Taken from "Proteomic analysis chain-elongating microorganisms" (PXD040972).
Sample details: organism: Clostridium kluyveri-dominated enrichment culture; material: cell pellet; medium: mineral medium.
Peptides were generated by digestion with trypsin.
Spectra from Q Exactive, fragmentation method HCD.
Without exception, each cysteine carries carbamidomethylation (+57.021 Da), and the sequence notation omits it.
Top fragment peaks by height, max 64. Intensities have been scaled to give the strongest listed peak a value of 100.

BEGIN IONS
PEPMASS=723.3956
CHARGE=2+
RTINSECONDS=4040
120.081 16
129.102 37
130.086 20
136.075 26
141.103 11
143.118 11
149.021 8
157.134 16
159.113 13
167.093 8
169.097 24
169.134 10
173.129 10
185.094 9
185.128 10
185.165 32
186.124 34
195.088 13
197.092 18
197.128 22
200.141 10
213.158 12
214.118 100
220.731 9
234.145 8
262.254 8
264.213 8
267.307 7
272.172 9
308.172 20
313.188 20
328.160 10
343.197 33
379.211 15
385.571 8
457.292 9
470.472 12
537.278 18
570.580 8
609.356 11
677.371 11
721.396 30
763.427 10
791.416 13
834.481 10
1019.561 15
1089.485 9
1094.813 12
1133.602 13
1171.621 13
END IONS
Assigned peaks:
- 186.12: a2
- 197.09: b2-NH3
- 214.12: b2
- 308.17: int(LGH)
- 313.19: b3
- 328.16: int(NVN)
- 343.20: y4
- 379.21: int(ALGH)
- 537.28: y6
- 721.40: y8
- 834.48: y9
- 1019.56: y12
- 1133.60: y13
Plausible peptides:
* VNVNGGAIALGHPVGA (probable, 90%)
Theoretical neutral mass: 1444.7787 Da
Error: -1.4 ppm
Explained intensity: 41%
Bond coverage: 7 of 15
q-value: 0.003
Neutral mass: 1444.777 Da
Peptide ends: one end was not made by the enzyme
Order not shown by the fragments: V1-N2, G5-A7, A9-L10, G11-H12, P13-A16